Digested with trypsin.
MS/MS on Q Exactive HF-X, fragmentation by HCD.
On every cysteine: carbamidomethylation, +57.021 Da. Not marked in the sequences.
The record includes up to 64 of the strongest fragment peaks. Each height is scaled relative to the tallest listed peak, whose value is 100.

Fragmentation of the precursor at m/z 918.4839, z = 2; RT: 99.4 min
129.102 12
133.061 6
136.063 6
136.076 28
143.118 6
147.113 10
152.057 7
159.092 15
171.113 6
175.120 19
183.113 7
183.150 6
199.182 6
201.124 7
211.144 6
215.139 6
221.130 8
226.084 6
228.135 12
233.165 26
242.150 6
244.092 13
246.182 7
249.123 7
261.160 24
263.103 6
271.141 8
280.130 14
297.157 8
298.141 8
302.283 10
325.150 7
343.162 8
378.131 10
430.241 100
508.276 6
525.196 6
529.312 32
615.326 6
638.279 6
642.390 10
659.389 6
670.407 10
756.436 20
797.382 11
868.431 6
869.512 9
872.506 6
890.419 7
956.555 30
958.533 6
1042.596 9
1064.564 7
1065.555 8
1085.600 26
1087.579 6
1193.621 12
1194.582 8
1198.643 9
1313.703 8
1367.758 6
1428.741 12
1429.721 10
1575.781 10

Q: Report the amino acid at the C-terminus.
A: R, that is, arginine.

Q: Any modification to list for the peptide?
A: Nope.

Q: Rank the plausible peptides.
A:
#1 LFFDDLESLNIVPASR: high, 99%

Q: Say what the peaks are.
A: 175.12 is y1 | 183.11 is internal SL-18 | 201.12 is internal SL | 228.14 is internal LN | 233.17 is a2 | 261.16 is b2 | 263.10 is internal FD | 378.13 is internal FDD | 430.24 is y4 | 525.20 is internal FFDD | 529.31 is y5 | 638.28 is b5 | 642.39 is y6 | 756.44 is y7 | 869.51 is y8 | 956.56 is y9 | 1085.60 is y10 | 1194.58 is b10 | 1313.70 is y12 | 1428.74 is y13 | 1575.78 is y14